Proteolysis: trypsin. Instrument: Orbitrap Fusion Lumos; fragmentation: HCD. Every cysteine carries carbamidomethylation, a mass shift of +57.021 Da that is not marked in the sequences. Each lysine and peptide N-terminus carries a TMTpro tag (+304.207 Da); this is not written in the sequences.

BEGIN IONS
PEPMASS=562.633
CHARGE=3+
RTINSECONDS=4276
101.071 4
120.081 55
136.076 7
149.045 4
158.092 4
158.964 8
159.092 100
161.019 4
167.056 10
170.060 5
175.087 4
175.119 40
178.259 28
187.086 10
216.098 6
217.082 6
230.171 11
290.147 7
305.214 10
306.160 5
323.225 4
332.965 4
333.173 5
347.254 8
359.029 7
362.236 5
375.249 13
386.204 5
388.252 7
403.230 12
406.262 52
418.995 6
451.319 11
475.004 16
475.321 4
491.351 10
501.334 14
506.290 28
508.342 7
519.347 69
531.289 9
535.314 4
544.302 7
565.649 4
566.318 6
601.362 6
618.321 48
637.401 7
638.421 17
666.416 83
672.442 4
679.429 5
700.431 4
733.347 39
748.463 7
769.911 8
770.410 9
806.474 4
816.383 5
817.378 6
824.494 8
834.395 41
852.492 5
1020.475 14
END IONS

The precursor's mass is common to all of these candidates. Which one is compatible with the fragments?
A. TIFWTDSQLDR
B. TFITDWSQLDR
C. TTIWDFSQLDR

A: TIFWTDSQLDR. Tally of matched b and y ions: 12 for A, 8 for B and 7 for C.

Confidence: almost certain
What each peak is:
m/z 175.119: y1
m/z 290.147: y2
m/z 403.230: y3
m/z 531.289: y4
m/z 618.321: y5
m/z 733.347: y6
m/z 834.395: y7
m/z 1020.475: y8
m/z 406.262: b1
m/z 519.347: b2
m/z 666.416: b3
m/z 852.492: b4
m/z 158.092: y1-NH3
m/z 386.204: y3-NH3
m/z 816.383: y7-H2O
m/z 501.334: b2-H2O
m/z 491.351: a2
m/z 638.421: a3
m/z 824.494: a4
m/z 216.098: internal-SQ
m/z 217.082: internal-TD
m/z 101.071: Q immonium
m/z 120.081: F immonium
m/z 159.092: W immonium
m/z 305.214: whole tag